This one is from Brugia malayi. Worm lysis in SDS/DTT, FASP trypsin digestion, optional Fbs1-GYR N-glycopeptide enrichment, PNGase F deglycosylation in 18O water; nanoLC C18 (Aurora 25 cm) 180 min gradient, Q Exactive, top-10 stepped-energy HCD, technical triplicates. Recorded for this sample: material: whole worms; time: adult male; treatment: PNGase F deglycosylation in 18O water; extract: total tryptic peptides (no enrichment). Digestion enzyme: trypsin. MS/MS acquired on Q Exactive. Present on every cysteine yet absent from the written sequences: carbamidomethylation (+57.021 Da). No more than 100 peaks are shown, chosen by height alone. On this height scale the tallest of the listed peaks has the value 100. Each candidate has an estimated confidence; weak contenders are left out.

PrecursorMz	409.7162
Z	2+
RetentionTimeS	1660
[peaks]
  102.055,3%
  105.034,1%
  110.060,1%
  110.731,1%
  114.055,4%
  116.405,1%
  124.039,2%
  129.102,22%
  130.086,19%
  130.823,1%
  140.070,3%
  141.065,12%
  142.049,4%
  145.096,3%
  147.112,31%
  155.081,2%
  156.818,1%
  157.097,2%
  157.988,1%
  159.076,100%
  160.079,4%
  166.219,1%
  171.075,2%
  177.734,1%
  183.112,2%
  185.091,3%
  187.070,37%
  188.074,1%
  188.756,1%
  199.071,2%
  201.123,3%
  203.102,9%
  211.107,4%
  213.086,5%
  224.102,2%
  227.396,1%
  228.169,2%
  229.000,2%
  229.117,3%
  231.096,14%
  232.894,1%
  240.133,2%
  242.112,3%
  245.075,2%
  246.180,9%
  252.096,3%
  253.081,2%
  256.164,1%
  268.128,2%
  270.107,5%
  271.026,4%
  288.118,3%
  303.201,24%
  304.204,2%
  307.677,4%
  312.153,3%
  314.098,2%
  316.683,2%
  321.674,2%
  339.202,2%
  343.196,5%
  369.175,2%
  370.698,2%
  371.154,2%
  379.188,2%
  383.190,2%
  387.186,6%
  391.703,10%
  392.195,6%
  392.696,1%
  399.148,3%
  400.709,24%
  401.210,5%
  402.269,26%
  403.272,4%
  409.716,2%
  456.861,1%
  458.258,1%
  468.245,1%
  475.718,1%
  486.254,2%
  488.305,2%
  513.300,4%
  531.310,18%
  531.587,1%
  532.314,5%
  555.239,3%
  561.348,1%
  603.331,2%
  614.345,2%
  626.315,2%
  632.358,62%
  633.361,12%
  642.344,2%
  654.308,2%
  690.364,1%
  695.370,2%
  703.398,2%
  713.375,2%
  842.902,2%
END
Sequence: DATEVGVK
Confidence: near certain
Modified residues: none | Formula: C34H59N9O14 | Monoisotopic mass: 817.4181 Da | Precursor error: -0.4 ppm | Matched intensity: 78% | Bond coverage: 7 of 7 | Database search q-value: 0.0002 | Stretches of unproven order: none
Marked peaks:
102.06,immonium E
129.10,y1-H2O+
130.09,y1-NH3+
147.11,y1+
157.10,VG internal
159.08,a2+
160.08,a2+ 13C
187.07,b2+
188.07,b2+ 13C
201.12,EV-CO internal
203.10,TE-CO internal
211.11,EV-H2O internal
213.09,TE-H2O internal
228.17,y2-H2O+
229.12,EV internal
231.10,TE internal
246.18,y2+
256.16,VGV internal
270.11,b3-H2O+
288.12,b3+
303.20,y3+
304.20,y3+ 13C
307.68,y6-H2O++
316.68,y6++
343.20,y7-H2O++
387.19,TEVG internal
399.15,b4-H2O+
400.71,prec-H2O++
401.21,prec-H2O++ 13C
402.27,y4+
403.27,y4+ 13C
409.72,prec++
513.30,y5-H2O+
531.31,y5+
532.31,y5+ 13C
555.24,b6-H2O+
614.35,y6-H2O+
632.36,y6+
633.36,y6+ 13C
654.31,b7-H2O+
703.40,y7+